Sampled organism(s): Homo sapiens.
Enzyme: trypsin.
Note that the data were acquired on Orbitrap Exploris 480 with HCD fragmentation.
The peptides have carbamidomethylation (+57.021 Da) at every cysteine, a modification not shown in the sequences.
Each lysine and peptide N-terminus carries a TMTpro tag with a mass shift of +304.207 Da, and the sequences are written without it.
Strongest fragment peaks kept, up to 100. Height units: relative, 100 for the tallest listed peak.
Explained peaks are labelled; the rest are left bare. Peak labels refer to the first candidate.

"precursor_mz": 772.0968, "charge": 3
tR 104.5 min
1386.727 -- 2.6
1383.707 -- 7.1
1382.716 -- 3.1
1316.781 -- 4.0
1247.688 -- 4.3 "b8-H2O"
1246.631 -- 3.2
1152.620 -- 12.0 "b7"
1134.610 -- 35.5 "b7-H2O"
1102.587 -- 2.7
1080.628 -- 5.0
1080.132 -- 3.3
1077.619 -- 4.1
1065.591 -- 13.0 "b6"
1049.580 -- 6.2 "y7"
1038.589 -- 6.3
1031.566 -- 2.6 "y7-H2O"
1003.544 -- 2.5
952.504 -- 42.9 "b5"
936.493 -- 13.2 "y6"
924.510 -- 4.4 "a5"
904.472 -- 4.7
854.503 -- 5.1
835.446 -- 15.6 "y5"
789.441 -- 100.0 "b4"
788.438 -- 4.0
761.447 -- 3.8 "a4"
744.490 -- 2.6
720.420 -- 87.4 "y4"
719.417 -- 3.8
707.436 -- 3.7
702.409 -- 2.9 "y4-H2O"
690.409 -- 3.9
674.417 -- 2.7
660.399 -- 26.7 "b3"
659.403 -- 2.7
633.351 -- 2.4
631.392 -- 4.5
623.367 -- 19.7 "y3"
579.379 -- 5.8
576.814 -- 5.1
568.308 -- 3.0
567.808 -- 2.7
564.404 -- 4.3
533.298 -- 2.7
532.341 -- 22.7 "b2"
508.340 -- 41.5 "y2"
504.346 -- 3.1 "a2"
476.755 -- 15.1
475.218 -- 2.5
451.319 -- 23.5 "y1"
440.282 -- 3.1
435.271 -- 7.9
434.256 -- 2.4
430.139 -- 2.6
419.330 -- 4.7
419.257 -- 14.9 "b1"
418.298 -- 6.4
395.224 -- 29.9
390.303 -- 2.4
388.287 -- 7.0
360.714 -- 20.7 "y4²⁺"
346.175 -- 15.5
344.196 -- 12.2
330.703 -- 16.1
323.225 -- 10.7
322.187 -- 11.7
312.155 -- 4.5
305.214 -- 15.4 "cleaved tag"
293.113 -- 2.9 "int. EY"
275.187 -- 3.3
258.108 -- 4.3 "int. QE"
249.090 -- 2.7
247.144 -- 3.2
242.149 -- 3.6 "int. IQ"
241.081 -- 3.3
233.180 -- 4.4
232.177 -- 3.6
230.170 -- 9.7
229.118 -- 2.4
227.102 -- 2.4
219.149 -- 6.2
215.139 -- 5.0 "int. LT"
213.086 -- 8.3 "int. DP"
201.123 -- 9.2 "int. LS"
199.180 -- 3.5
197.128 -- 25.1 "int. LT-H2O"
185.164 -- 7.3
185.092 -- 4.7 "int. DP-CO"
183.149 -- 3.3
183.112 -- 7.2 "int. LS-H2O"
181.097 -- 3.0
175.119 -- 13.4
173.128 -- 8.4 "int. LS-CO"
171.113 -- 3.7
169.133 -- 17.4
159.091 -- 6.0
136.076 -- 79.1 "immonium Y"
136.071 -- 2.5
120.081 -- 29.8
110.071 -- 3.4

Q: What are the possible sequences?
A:
- NIQEYLSILTDPDGK, 99%

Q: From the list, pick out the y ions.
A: y1, y2, y3, y4, y5, y6 and y7.

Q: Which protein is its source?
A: Apolipoprotein B-100 (APOB, P04114), residues 4447 to 4461.